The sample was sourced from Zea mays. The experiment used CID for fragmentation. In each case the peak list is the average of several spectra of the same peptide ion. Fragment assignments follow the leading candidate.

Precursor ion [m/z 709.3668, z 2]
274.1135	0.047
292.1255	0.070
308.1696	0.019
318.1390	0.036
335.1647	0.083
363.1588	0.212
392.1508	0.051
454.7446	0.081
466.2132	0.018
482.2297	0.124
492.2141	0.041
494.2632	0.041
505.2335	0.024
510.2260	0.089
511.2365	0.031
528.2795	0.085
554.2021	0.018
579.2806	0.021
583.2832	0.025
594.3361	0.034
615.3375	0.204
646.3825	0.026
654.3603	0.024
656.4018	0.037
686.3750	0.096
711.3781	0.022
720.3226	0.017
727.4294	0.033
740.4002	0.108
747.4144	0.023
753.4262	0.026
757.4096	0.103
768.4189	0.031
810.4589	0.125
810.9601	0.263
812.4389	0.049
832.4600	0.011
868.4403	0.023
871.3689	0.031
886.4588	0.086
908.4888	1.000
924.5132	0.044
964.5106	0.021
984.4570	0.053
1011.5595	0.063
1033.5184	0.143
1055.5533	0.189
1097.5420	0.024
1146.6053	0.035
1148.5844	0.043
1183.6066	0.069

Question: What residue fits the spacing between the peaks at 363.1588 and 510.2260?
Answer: Delta = 147.0672; match: phenylalanine (F) (residue mass 147.0684).

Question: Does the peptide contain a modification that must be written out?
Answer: No modifications to list.

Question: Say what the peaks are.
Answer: {"b_3-H2O": 274.1135, "b_3": 292.1255, "a_4": 335.1647, "b_4": 363.1588, "y_8++": 454.7446, "a_5": 482.2297, "b_5-H2O": 492.2141, "y_4": 494.2632, "b_5": 510.2260, "b_5 isotope": 511.2365, "y_9++": 528.2795, "y_6": 740.4002, "y_8": 908.4888, "y_9": 1055.5533, "y_11": 1183.6066}

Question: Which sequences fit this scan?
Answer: FSGAFPAFVTAFR
Probability correct: 0.99

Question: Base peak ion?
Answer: That peak, m/z 908.4888, is y_8: the last 8 residues (PAFVTAFR), charge 1+.

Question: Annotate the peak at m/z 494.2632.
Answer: The peak at m/z 494.2632 comes from y_4, that is, the last 4 residues (TAFR), charge 1+.